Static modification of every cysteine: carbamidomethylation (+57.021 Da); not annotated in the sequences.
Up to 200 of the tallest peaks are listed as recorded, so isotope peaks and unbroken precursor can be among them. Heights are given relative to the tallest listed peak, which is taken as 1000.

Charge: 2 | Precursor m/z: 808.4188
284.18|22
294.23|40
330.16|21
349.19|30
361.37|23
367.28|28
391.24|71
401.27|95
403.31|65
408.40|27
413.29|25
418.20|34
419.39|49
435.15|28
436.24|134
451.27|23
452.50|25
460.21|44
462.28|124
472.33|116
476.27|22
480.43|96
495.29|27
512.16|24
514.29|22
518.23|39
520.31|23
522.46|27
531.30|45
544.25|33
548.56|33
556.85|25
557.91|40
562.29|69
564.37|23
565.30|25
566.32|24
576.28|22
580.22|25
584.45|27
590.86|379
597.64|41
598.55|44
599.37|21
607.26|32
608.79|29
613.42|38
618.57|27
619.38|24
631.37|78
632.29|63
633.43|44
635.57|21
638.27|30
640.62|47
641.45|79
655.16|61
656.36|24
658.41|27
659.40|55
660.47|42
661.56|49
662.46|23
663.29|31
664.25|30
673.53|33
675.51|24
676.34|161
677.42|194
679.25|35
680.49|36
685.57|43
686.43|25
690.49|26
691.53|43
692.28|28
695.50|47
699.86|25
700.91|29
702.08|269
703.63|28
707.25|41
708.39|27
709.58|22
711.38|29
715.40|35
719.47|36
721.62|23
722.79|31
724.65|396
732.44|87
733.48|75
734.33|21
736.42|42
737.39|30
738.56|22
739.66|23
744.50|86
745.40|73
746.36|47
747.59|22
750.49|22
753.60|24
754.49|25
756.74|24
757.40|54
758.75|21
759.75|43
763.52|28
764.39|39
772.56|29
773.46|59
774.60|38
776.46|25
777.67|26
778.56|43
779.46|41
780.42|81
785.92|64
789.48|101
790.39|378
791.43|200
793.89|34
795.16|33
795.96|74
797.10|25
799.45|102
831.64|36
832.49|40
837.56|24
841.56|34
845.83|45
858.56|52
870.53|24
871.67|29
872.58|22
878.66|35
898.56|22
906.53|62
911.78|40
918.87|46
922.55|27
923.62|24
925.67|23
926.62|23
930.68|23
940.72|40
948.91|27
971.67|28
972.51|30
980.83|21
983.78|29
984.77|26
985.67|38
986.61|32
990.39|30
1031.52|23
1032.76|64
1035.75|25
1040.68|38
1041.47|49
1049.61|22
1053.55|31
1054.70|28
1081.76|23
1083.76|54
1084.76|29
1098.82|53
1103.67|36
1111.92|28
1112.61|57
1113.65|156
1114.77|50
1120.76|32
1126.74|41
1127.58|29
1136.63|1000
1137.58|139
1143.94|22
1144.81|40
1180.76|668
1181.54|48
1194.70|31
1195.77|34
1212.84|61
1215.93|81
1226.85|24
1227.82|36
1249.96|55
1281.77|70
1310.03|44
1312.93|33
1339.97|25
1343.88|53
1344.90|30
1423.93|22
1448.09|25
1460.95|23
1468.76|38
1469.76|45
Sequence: GNYTPPEIILDEVR (confidence 0.99)
Chemical formula: C72H114N18O24; Monoisotopic mass: 1614.8253 Da; Matched intensity: 15%; Cleavages seen: 6 of 13; Source protein: Isoleucine--tRNA ligase (ileS, Q1CZ22); Organism: Myxococcus xanthus; Residues the ladder does not order: G1-Y3, P5-I8, E12-R14
Peak identities:
  403.31 y3
  418.20 b4-18
  436.24 b4
  518.23 y4
  590.86 y10^2+
  631.37 y5
  744.50 y6
  799.45 parent-18^2+
  1180.76 y10
  1281.77 y11

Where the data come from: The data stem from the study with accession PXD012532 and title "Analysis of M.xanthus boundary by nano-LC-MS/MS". Organism: Myxococcus xanthus DK 1622. For digestion, trypsin was used. Note that the data were acquired on LTQ Orbitrap Velos with CID fragmentation. Expect fragment mass errors of up to 0.5 m/z.